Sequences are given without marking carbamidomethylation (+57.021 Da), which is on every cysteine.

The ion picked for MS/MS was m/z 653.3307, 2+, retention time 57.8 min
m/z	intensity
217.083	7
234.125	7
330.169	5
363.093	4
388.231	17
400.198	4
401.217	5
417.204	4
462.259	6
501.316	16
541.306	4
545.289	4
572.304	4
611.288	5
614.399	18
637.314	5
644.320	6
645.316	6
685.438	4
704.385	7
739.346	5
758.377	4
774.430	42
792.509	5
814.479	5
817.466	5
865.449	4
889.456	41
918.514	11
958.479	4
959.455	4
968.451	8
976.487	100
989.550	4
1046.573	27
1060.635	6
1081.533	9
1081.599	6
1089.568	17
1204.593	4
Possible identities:
* TDISDCLLNVR | 99%
PTMs: only the fixed ones; Elemental formula: C53H92N16O20S; Monoisotopic mass: 1304.6395 Da; Cleavages seen: 8 of 10; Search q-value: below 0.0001
Labelled peaks: [(217.083, "b2"), (330.169, "b3"), (388.231, "y3"), (417.204, "b4"), (501.316, "y4"), (545.289, "y9^2"), (614.399, "y5"), (644.320, "precursor-H2O^2"), (774.430, "y6"), (889.456, "y7"), (958.479, "y8-H2O"), (959.455, "y8-NH3"), (976.487, "y8"), (1089.568, "y9"), (1204.593, "y10")]

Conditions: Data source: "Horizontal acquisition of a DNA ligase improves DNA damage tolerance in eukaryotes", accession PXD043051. The sample was taken from Adineta vaga. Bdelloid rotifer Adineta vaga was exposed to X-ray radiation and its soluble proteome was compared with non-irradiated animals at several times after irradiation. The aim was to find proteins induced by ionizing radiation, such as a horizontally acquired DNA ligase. Experimental condition: material: whole animal soluble protein extract. The protein sample was treated with trypsin for digestion. Spectra from timsTOF Pro.